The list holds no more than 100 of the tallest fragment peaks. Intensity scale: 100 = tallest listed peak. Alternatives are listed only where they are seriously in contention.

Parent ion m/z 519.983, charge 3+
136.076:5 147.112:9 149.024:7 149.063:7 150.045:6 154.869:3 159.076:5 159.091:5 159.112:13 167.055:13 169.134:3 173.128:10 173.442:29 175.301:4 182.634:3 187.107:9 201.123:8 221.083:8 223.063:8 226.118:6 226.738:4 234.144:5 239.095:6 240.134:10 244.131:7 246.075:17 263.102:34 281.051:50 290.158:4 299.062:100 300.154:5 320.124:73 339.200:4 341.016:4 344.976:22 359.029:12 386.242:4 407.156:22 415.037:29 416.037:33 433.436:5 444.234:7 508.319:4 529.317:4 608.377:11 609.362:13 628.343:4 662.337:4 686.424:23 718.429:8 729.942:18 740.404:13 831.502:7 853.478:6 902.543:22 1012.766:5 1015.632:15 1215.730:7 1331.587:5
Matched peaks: y1 (147.112), Imm-W (159.091), a2 (159.112), b2 (187.107), b3-H2O (226.118), b3 (244.131), y3-H2O (386.242), y8++ (508.319), y10++ (608.377), y12++ (686.424), y5 (718.429), y13++ (729.942), y6 (831.502), y7 (902.543), y8 (1015.632), y10 (1215.730)
Suggested sequence: VSGVSLLALWKEKK (prob. 0.99)
Molecular formula: C73H124N18O19; Theoretical neutral mass: 1556.9290 Da; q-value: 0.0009; Source protein: Small ribosomal subunit protein uS12A (RPS23A, P0CX29); Organism: Saccharomyces cerevisiae

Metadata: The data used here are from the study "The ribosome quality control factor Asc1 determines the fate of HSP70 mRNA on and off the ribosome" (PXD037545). Origin (species): Saccharomyces cerevisiae. The sample: strain: BY4741; material: cell lysate; genotype: Asc1-3xFLAG tagged; treatment: heat shock 42°C; time: 1 h; medium: YPD; extract: anti-FLAG immunoprecipitation. Digestion enzyme: trypsin. Which instrument? Orbitrap Fusion.